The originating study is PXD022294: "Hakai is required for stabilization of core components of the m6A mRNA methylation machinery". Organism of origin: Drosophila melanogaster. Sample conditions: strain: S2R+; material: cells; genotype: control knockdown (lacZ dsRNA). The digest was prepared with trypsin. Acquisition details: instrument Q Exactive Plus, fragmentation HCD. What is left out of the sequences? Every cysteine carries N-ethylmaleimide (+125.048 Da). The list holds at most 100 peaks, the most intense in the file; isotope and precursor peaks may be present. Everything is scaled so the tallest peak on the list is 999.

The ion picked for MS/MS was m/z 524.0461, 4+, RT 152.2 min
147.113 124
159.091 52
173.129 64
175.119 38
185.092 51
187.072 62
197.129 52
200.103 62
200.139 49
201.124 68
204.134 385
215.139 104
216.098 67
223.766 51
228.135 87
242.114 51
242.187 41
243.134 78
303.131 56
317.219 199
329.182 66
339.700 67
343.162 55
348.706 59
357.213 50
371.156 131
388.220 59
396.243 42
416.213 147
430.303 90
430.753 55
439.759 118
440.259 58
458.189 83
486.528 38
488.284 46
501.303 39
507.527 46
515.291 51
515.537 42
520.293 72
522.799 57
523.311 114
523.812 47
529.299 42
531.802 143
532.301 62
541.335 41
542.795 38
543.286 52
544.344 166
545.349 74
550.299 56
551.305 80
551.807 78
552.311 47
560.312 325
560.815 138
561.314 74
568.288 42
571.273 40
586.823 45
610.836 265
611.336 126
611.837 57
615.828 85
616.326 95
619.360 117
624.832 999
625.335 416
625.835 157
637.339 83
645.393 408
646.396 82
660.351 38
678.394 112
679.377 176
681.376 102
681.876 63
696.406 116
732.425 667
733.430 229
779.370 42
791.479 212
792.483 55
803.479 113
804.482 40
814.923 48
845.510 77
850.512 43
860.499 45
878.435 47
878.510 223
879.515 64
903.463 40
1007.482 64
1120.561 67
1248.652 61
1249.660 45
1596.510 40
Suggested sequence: KLDIAHISPSGELSTNLIGK, probability 99%
Elemental formula: C92H157N25O30 | Calculated monoisotopic mass: 2092.1528 Da | Precursor mass error: +1.2 ppm | Backbone bonds with an ion: 17 of 19 | From protein: rRNA biogenesis protein RRP5 (Rrp5, Q9VC94) | Position in protein: 882-901 | Taxon: Drosophila melanogaster | Measured neutral mass: 2092.155 Da
Explained peaks: {"624.832": "b12++", "732.425": "y7", "625.335": "b12++ isotope", "645.393": "y6", "204.134": "y2", "560.312": "b11++", "733.430": "y7 isotope", "878.510": "b8", "791.479": "b7", "317.219": "y3", "544.344": "y5", "625.835": "b12++ 2nd isotope", "416.213": "internal LSTN", "531.802": "b10++", "560.815": "b11++ isotope", "371.156": "internal PSGE", "147.113": "y1", "439.759": "b8++", "678.394": "b6", "215.139": "internal EL-CO", "681.376": "b13++", "616.326": "b12-NH3++", "430.303": "y4", "228.135": "internal NL", "615.828": "b12-H2O++", "646.396": "y6 isotope", "551.305": "b11-H2O++", "551.807": "b11-H2O++ isotope", "243.134": "internal EL", "845.510": "y8", "545.349": "y5 isotope", "561.314": "b11++ 2nd isotope", "201.124": "internal IS", "339.700": "b6++", "216.098": "internal TN", "329.182": "internal TNL", "173.129": "internal IS-CO", "879.515": "b8 isotope", "681.876": "b13++ isotope", "532.301": "b10++ isotope", "187.072": "internal GE", "1248.652": "b12", "440.259": "b8++ isotope", "303.131": "internal STN", "430.753": "b8-H2O++", "792.483": "b7 isotope", "242.114": "internal PSG", "185.092": "internal SP", "357.213": "b3", "200.139": "internal NL-CO", "552.311": "b11-H2O++ 2nd isotope", "488.284": "b9++", "860.499": "b8-H2O", "1249.660": "b12 isotope", "850.512": "a8", "396.243": "b7++", "242.187": "b2", "541.335": "b5", "571.273": "internal PSGELS"}